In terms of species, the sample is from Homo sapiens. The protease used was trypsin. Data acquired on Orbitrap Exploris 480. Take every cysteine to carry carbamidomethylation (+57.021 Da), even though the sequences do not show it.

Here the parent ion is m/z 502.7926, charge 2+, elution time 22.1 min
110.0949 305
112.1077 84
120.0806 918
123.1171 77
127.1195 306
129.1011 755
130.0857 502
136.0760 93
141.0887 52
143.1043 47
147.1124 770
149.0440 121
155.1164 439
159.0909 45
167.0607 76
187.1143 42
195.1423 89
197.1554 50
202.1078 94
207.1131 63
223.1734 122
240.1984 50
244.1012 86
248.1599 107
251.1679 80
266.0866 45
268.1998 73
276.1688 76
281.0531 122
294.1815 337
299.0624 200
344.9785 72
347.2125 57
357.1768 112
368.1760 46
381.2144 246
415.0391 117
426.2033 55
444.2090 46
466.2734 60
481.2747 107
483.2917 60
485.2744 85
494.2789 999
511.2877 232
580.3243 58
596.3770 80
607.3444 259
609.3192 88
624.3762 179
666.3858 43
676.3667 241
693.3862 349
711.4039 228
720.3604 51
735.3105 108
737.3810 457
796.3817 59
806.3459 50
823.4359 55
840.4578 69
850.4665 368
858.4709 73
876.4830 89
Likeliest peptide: (+26)-KLNELSFK
Confidence: good, 90%
Monoisotopic mass: 1003.5702 Da; Error: +0.4 ppm; Explained intensity: 67%; Protein's organism: Homo sapiens; Neutral mass: 1003.571 Da
Labelled peaks: 147.11: y(1), 294.18: y(2), 381.21: y(3), 737.38: y(6), 850.47: y(7), 155.12: b(1), 268.20: b(2), 511.29: b(4), 624.38: b(5), 711.40: b(6), 858.47: b(7), 129.10: y(1)-H2O, 130.09: y(1)-NH3, 276.17: y(2)-H2O, 720.36: y(6)-NH3, 607.34: b(5)-NH3, 693.39: b(6)-H2O, 840.46: b(7)-H2O, 483.29: a(4), 596.38: a(5), 494.28: parent-NH3++, 357.18: LNE internal, 444.21: NELS internal, 120.08: imm F